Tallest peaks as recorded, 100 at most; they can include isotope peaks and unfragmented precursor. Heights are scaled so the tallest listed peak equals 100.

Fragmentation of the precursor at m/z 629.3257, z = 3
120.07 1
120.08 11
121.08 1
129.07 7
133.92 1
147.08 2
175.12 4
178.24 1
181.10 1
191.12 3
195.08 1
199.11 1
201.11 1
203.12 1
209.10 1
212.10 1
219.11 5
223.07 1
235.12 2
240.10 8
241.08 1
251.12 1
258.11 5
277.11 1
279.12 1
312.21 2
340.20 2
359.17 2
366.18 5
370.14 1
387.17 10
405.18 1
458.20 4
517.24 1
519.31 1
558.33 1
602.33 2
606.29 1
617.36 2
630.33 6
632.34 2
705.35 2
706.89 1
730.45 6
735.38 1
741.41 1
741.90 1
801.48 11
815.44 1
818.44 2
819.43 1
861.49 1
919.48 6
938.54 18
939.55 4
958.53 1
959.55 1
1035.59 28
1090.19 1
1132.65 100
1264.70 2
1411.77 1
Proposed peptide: EQFAFMPPHALTLLDR (0.99)
PTMs: none | Chemical formula: C87H132N22O23S | Calculated mass: 1884.9556 Da | Cleavages seen: 10 of 15 | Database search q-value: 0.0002 | Taxon: Trichoplusia ni | Neutral mass: 1884.955 Da | Order not fixed by the main ion series: E1-Q2, A4-F5, T12-D15
Fragment annotation:
* 175.12 = y1
* 617.36 = y5
* 730.45 = y6
* 801.48 = y7
* 938.54 = y8
* 1035.59 = y9
* 1132.65 = y10
* 632.34 = y11 2+
* 258.11 = b2
* 405.18 = b3
* 240.10 = b2-H2O
* 241.08 = b2-NH3
* 387.17 = b3-H2O
* 458.20 = b4-H2O
* 191.12 = int(FA-CO)
* 209.10 = int(HA)
* 219.11 = int(FA)
* 235.12 = int(PH)
* 251.12 = int(FM-CO)
* 279.12 = int(FM)
* 366.18 = int(FAF)
* 120.08 = F immonium
* 121.08 = F immonium isotope
* 939.55 = y8 isotope

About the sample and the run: Species listed for the study: Spodoptera frugiperda and Trichoplusia ni. enzyme=trypsin. Fragment m/z values are singly charged equivalents where a charge could be assigned, and as recorded otherwise.